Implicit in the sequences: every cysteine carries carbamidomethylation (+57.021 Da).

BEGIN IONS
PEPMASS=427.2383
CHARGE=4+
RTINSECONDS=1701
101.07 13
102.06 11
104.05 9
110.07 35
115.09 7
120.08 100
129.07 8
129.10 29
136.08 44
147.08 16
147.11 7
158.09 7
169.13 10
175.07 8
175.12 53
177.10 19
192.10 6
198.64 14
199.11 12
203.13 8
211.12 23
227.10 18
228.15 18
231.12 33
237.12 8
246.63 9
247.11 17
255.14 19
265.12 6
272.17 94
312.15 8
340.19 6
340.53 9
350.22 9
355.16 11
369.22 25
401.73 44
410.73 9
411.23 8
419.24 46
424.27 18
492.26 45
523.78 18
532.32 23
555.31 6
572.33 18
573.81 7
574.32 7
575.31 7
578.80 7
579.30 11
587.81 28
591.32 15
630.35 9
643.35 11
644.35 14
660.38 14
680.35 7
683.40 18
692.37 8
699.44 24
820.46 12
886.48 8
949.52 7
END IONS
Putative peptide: ARPVMKHPEQIFPR
Est. probability: 0.99
Modified residues: none
Formula: C77H124N24O18S
Calculated mass: 1704.9246 Da
Explained intensity: 64%
Observed mass: 1704.924 Da
Residues the ladder does not order: A1-R2, P3-V4, P8-E9
Interpreted peaks:
| m/z | ion |
|---|---|
| 120.08 | immonium F |
| 272.17 | y2 |
| 175.12 | y1 |
| 419.24 | y3 |
| 492.26 | KHPE internal |
| 401.73 | b7-H2O++ |
| 110.07 | immonium H |
| 587.81 | b10++ |
| 532.32 | y4 |
| 211.12 | b2-NH3 |
| 255.14 | y2-NH3 |
| 523.78 | b9++ |
| 227.10 | PE internal |
| 228.15 | b2 |
| 683.40 | b6 |
| 424.27 | b4 |
| 644.35 | b11++ |
| 660.38 | y5 |
| 101.07 | immonium Q |
| 820.46 | b7 |
| 199.11 | PE-CO internal |
| 579.30 | b10-NH3++ |
| 355.16 | PEQ internal |
| 102.06 | immonium E |
| 643.35 | y5-NH3 |
| 104.05 | immonium M |
| 410.73 | b7++ |
| 886.48 | y7 |
| 158.09 | y1-NH3 |
| 578.80 | b10-H2O++ |
| 555.31 | b5 |

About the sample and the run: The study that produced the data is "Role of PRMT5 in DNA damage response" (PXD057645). Derived from Homo sapiens. Enzymatic digestion was performed using trypsin. Note that the data were acquired on Orbitrap Exploris 240 with HCD fragmentation.